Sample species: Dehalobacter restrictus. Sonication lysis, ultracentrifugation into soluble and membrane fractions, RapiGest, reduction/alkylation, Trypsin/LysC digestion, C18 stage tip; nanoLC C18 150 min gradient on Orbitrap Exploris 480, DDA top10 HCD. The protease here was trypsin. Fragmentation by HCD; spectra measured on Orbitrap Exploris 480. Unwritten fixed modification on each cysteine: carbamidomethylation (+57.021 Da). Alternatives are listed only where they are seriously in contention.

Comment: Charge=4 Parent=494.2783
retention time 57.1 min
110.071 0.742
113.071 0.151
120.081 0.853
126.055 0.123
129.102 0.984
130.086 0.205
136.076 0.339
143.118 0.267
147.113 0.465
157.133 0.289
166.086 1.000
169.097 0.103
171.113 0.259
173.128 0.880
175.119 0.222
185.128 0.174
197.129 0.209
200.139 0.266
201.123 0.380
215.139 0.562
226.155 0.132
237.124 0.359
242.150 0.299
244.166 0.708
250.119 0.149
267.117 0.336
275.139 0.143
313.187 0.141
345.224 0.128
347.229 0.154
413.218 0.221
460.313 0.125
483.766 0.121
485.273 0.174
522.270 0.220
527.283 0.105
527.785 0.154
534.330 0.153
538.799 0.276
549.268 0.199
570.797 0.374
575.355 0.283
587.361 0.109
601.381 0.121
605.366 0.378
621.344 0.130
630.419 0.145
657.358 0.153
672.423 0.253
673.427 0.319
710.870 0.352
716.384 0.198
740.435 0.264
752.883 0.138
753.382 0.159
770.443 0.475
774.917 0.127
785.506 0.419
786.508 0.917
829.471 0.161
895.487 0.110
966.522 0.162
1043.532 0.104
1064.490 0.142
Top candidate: IGAIAKPDEIHLTEELPK - 0.99
Mods: none
Chemical formula: C89H148N22O28
Theoretical neutral mass: 1973.0833 Da
Precursor mass error: +0.4 ppm
Share of listed intensity explained: 30%
Bonds covered: 10 of 17
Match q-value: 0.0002
Protein: Acetyl-coenzyme A synthetase (acs, A0A857DIY9)
Stretches of unproven order: I1-G2, I4-A5, P7-E9, T13-L16
Ion assignments: y1 = 147.113, y2 = 244.166, y6 = 716.384, y7 = 829.471, y8 = 966.522, y8++ = 483.766, y12++ = 710.870, y13++ = 774.917, b2 = 171.113, b3 = 242.150, b9 = 895.487, y1-H2O = 129.102, y1-NH3 = 130.086, y2-H2O = 226.155, b12-NH3++ = 621.344, a2 = 143.118, int(GAIA) = 313.187, imm(H) = 110.071